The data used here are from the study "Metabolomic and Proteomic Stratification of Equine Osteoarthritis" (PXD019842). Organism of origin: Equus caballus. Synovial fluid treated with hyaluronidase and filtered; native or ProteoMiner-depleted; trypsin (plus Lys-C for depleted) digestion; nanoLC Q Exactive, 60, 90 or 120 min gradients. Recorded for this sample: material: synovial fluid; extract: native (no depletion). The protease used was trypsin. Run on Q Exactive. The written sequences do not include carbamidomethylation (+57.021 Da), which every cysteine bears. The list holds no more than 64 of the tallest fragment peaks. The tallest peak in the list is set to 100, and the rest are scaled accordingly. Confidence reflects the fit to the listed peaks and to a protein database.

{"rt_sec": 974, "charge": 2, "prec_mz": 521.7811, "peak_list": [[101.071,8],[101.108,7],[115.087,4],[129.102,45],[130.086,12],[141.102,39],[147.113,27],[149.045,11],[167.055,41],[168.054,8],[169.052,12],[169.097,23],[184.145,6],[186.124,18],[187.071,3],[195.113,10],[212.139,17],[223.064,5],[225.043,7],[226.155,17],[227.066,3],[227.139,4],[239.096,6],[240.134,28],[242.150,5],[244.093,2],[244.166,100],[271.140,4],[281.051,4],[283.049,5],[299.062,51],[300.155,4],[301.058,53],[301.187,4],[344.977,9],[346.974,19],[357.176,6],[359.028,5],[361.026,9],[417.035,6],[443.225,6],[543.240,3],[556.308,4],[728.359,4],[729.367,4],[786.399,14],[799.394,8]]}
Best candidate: ADLQDGKAPK
Estimated confidence: 0.99
PTMs: none
Elemental formula: C44H75N13O16
Precursor error: +2.1 ppm
Intensity explained: 37%
Bonds covered: 6 of 9
Species: Equus caballus
Measured neutral mass: 1041.548 Da
Order taken from the database: A1-D2, Q4-D5, G6-K7
Matched peaks: 101.071 is Q immonium, 101.108 is K immonium, 129.102 is y1-H2O, 130.086 is y1-NH3, 147.113 is y1, 187.071 is b2, 226.155 is y2-H2O, 227.139 is y2-NH3, 242.150 is y5-NH3^2+, 244.166 is y2, 300.155 is b3, 357.176 is int DLQ, 543.240 is b5, 728.359 is b7, 799.394 is b8